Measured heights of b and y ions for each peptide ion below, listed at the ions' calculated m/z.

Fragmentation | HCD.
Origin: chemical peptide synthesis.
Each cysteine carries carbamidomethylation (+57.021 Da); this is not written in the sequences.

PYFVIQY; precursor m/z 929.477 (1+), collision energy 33
(261.12 54) [b2]
(310.14 4) [y2]
(408.19 100) [b3]
(423.22 1) [y3]
(507.26 48) [b4]
(620.34 8) [b5]
(748.40 2) [b6]

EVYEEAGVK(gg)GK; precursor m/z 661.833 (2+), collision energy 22
(147.11 3) [y1]
(204.13 28) [y2]
(229.12 34) [b2]
(392.18 13) [b3]
(446.27 34) [y3]
(466.25 7) [y8++]
(521.22 16) [b4]
(545.34 9) [y4]
(547.78 100) [y9++]
(597.31 7) [y10++]
(602.36 65) [y5]
(650.27 13) [b5]
(673.40 62) [y6]
(721.30 18) [b6]
(778.33 9) [b7]
(802.44 59) [y7]
(877.39 17) [b8]
(931.48 46) [y8]
(1094.55 72) [y9]
(1119.53 17) [b9]

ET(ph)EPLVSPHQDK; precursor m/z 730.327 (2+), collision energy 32
(147.11 6) [y1]
(262.14 7) [y2]
(390.20 11) [y3]
(510.78 43) [y9++]
(527.26 34) [y4]
(624.31 59) [y5]
(711.34 100) [y6]
(810.41 54) [y7]
(923.49 19) [y8]
(1020.55 81) [y9]

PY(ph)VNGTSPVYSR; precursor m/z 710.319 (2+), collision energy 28
(175.12 10) [y1]
(262.15 12) [y2]
(341.09 100) [b2]
(425.21 14) [y3]
(440.16 49) [b3]
(524.28 3) [y4]
(554.20 31) [b4]
(611.22 3) [b5]
(621.34 43) [y5]
(708.37 38) [y6]
(712.27 3) [b6]
(809.42 18) [y7]
(866.44 55) [y8]
(980.48 97) [y9]
(1079.55 81) [y10]
(1322.58 25) [y11]

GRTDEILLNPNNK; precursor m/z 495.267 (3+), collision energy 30
(147.11 8) [y1]
(236.63 6) [y4++]
(261.16 16) [y2]
(280.13 1) [b5++]
(293.65 2) [y5++]
(336.67 3) [b6++]
(375.20 10) [y3]
(393.21 2) [b7++]
(430.20 10) [b4]
(472.25 75) [y4]
(559.25 66) [b5]
(586.29 41) [y5]
(672.33 100) [b6]
(699.38 28) [y6]
(785.42 74) [b7]
(812.46 11) [y7]
(898.50 10) [b8]
(1012.54 2) [b9]

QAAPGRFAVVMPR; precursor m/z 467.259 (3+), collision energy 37
(175.12 41) [y1]
(200.10 9) [b2]
(272.17 29) [y2]
(403.21 26) [y3]
(502.28 50) [y4]
(516.79 18) [y9++]
(565.32 100) [y10++]
(600.84 59) [y11++]
(601.35 56) [y5]
(636.36 21) [y12++]
(672.39 21) [y6]
(819.45 21) [y7]

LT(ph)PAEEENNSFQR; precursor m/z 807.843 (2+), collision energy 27
(175.12 5) [y1]
(295.11 9) [b2]
(303.18 2) [y2]
(450.25 2) [y3]
(463.20 4) [b4]
(537.28 6) [y4]
(651.32 4) [y5]
(660.79 100) [y11++]
(765.36 10) [y6]
(894.41 13) [y7]
(1023.45 21) [y8]
(1152.49 18) [y9]
(1223.53 8) [y10]
(1320.58 17) [y11]